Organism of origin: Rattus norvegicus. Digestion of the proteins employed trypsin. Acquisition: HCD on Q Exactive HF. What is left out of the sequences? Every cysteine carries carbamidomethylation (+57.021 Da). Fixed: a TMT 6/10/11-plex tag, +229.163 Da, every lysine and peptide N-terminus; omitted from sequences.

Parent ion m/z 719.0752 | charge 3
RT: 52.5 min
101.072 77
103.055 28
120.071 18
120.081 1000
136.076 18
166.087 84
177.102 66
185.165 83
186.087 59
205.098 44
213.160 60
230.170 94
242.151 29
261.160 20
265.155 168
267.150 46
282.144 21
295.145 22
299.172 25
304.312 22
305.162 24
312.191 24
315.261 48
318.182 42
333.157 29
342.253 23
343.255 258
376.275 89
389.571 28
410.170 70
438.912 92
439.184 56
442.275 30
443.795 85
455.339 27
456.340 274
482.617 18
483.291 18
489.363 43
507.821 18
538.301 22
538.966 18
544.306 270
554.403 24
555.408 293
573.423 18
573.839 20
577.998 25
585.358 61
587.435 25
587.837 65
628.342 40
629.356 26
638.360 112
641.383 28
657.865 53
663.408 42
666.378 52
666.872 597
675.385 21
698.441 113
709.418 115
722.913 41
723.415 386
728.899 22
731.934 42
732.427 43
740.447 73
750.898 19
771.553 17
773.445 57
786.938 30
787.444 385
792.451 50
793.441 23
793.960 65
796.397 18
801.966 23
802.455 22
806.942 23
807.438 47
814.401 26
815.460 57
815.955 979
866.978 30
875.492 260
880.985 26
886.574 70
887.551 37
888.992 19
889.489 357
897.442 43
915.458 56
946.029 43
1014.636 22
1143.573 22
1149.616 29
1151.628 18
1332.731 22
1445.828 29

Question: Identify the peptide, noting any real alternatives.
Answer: KLADQCTGLQGFLVF
Certainty: 99%

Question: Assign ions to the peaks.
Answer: y1 166.087; y2 265.155; b1 587.435; b3 771.553; b4 886.574; b4++ 443.795; b5 1014.636; b5++ 507.821; b6++ 587.837; b7++ 638.360; b8 1332.731; b8++ 666.872; b9 1445.828; b9++ 723.415; b10++ 787.444; b11++ 815.955; b12++ 889.489; b13++ 946.029; b7-H2O++ 629.356; b8-H2O++ 657.865; b11-H2O++ 806.942; b11-NH3++ 807.438; int GF-CO 177.102; int LV-CO 185.165; int QG 186.087; int GF 205.098; int LV 213.160; int LQ 242.151; int FL 261.160; int GLQ 299.172; int GFL 318.182; int QGF 333.157; Imm-Q 101.072; Imm-F 120.081; whole tag 230.170

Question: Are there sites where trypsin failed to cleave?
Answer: 1: after K1.